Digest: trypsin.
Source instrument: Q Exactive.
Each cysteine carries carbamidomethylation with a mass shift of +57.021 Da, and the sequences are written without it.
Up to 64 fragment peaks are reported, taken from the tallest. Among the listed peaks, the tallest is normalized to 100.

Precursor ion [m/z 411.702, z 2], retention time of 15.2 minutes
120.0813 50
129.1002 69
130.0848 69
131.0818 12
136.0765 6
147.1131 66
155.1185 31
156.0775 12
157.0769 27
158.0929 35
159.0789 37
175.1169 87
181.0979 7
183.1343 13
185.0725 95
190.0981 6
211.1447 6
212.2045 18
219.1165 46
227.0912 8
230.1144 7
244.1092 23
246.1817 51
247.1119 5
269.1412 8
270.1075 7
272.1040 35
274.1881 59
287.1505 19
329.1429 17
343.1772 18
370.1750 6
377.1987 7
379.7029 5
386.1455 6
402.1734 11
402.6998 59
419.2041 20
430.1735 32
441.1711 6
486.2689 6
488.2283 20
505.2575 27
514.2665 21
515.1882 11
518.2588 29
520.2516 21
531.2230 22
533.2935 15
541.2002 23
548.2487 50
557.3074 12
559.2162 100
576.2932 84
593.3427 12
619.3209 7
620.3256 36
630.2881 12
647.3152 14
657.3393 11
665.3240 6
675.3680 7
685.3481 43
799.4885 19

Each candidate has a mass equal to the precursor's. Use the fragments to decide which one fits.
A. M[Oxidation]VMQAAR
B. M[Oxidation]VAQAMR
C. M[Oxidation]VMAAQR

B
Tally of matched b and y ions: 4 for A, 6 for B and 4 for C.

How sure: 99%
Ions assigned: 175.1169: y1 | 576.2932: y5 | 402.6998: precursor-H2O^2 | 219.1165: a2 | 158.0929: y1-NH3 | 505.2575: y4 | 488.2283: y4-NH3 | 377.1987: y3 | 675.3680: y6 | 247.1119: b2 | 379.7029: precursor-CH4SO^2